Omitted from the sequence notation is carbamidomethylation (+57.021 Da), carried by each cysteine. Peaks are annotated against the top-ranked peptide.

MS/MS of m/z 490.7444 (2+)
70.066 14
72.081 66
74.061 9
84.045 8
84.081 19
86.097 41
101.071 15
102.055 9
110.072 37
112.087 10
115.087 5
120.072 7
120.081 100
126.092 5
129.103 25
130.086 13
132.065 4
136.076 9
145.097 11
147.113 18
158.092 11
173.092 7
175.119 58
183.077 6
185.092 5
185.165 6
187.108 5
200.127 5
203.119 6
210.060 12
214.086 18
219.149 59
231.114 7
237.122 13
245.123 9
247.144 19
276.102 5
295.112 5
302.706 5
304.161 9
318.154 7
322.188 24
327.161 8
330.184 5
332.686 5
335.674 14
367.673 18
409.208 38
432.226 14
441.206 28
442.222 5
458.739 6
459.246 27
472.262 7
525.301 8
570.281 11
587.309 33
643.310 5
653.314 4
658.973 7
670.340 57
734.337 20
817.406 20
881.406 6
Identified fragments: 175.119 y1 +R; 322.188 y2 +F; 459.246 y3 +H; 587.309 y4 +Q; 734.337 y5 +M[Oxidation]; 367.673 y5(2+); 881.406 y6 +F; 441.206 y6(2+); 247.144 b2 +VF; 158.092 y1-NH3; 442.222 y3-NH3; 570.281 y4-NH3; 670.340 y5-CH4SO; 335.674 y5-CH4SO(2+); 817.406 y6-CH4SO; 409.208 y6-CH4SO(2+); 330.184 b3-CH4SO; 219.149 a2; 458.739 parent-CH4SO(2+); 276.102 int(M[Oxidation]Q); 295.112 int(FM[Oxidation]); 72.081 Imm-V; 84.045 Imm-Q-NH3; 101.071 Imm-Q; 110.072 Imm-H; 112.087 Imm-R-NH3; 120.081 Imm-F
ID: VFM[Oxidation]QHFR (99%)
Monoisotopic mass: 979.4698 Da
Precursor error: +4.5 ppm
Matched intensity: 66%

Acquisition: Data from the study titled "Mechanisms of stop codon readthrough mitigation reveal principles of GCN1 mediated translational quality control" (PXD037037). Organisms in this study: Caenorhabditis elegans and Homo sapiens. The peptides come from proteins digested with trypsin. Mass spectrometer Q Exactive HF, fragmentation HCD.